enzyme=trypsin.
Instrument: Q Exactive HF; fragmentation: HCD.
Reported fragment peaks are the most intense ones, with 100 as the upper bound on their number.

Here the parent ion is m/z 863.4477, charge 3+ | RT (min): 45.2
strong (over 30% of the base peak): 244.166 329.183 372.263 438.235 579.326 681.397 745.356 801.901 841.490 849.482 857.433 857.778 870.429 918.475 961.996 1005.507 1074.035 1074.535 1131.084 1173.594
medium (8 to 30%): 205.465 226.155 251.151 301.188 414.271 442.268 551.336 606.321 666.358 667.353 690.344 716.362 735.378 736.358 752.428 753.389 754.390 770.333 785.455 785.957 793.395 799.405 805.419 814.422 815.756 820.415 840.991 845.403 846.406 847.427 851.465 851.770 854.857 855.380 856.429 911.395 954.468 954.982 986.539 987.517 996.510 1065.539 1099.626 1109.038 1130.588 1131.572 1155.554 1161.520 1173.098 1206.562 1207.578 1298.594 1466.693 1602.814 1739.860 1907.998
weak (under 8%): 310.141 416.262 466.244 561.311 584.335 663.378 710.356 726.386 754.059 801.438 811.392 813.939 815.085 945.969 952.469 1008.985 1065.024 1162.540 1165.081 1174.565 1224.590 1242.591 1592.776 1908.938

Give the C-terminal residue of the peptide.
K (lysine).

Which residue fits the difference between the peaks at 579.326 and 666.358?
Peak-to-peak difference 87.032; matches serine (S), residue mass 87.032.

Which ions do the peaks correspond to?
244.166 (y2), 372.263 (y3), 584.335 (y5), 681.397 (y6), 752.428 (y7), 849.482 (y8), 986.539 (y9), 1099.626 (y10), 726.386 (y13++), 805.419 (y15++), 918.475 (y17++), 961.996 (y18++), 1005.507 (y19++), 1074.035 (y20++), 1130.588 (y21++), 329.183 (b4), 442.268 (b5), 579.326 (b6), 666.358 (b7), 753.389 (b8), 1224.590 (b13), 745.356 (b15++), 1602.814 (b16), 801.901 (b16++), 1739.860 (b17), 870.429 (b17++), 954.468 (b19++), 1109.038 (b22++), 1173.098 (b23++), 226.155 (y2-H2O), 663.378 (y6-H2O), 996.510 (y19-H2O++), 1065.024 (y20-H2O++), 1065.539 (y20-NH3++), 561.311 (b6-H2O), 735.378 (b8-H2O), 1206.562 (b13-H2O), 736.358 (b15-H2O++), 793.395 (b16-NH3++), 945.969 (b19-NH3++), 301.188 (a4), 414.271 (a5), 857.433 (p-H2O+++), 857.778 (p-NH3+++), 251.151 (internal-LH), 310.141 (internal-PPD), 438.235 (internal-PPDK), 466.244 (internal-SHQL), 1074.535 (y20++ 13C), 1131.084 (y21++ 13C), 1173.594 (b23++ 13C)

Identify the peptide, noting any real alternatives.
SGAILHSSPESASHQLHPAPPDKPK, probability 0.99

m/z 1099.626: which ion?
The ion y10 gives the peak at m/z 1099.626; it corresponds to the last 10 residues (LHPAPPDKPK), charge 1+.